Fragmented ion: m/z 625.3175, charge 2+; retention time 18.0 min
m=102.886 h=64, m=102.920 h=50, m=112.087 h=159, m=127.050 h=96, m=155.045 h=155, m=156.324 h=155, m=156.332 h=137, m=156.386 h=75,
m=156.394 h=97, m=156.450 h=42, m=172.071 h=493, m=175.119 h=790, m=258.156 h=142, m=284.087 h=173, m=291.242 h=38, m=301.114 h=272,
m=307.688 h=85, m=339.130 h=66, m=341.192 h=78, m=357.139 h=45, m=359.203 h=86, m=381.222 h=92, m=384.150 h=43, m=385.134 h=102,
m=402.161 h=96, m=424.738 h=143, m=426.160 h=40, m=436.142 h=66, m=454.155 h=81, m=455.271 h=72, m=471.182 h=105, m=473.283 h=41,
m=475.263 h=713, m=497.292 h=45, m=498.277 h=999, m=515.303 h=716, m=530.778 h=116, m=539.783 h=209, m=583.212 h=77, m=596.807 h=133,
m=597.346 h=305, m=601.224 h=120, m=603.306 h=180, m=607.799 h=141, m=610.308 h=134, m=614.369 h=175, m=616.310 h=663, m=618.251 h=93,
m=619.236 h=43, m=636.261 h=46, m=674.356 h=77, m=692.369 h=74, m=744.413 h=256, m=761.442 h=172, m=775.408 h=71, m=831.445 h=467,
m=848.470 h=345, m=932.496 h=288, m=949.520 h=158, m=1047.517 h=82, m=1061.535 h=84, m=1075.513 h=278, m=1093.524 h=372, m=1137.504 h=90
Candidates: {"GNETSFVPSRR": "very strong, 99%"}
Modifications: none
Error: -0.5 ppm
Matched intensity: 77%
Bonds covered: 8 of 10
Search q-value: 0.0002
Source protein: Myosin-11 (MYH11, P35749)
Location: 1931-1941
Taxon: Homo sapiens
Observed mass: 1248.620 Da
Annotation:
175.119  y1
515.303  y4
614.369  y5
307.688  y5++
761.442  y6
381.222  y6++
848.470  y7
424.738  y7++
949.520  y8
475.263  y8++
539.783  y9++
596.807  y10++
172.071  b2
301.114  b3
402.161  b4
636.261  b6
1075.513  b10
497.292  y4-H2O
498.277  y4-NH3
597.346  y5-NH3
744.413  y6-NH3
831.445  y7-NH3
932.496  y8-NH3
1061.535  y9-NH3
530.778  y9-H2O++
155.045  b2-NH3
284.087  b3-NH3
384.150  b4-H2O
385.134  b4-NH3
471.182  b5-H2O
618.251  b6-H2O
619.236  b6-NH3
1047.517  a10
616.310  p-H2O++
341.192  internal PSR
112.087  Imm-R-NH3

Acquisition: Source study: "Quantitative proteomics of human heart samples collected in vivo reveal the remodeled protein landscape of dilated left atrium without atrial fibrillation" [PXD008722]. This sample is of Homo sapiens origin. Sample details: material: right atrium biopsy; clinical group: mitral valve regurgitation; fraction: 3. Proteins were digested with trypsin. How were the spectra acquired? On Q Exactive, using HCD.